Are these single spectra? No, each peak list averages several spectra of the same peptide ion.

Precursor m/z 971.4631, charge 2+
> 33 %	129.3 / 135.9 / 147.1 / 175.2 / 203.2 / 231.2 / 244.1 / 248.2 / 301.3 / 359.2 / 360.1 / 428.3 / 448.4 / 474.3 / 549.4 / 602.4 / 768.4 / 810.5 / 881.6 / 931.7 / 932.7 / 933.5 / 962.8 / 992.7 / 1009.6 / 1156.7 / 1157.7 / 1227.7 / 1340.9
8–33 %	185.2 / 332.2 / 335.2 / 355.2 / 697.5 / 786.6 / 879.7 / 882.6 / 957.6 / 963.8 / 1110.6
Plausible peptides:
* DDQDQLAFQAGGFTSLTK (very high)
Elemental formula: C84H128N22O31
Monoisotopic mass: 1940.9116 Da
Matched intensity: 55%
Backbone bonds with an ion: 13 of 17
Annotation:
147.1,y1
203.2,a2
231.2,b2
248.2,y2
359.2,b3
448.4,y4
474.3,b4
549.4,y5
602.4,b5
768.4,b7-H2O
786.6,b7
810.5,y8
881.6,y9
882.6,y9+i
962.8,precursor-H2O(2+)
1009.6,y10
1156.7,y11
1157.7,y11+i
1227.7,y12
1340.9,y13

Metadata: Source species: Zea mays. Note that fragmentation was by HCD. MS2 resolution: low (0.5 m/z tolerance).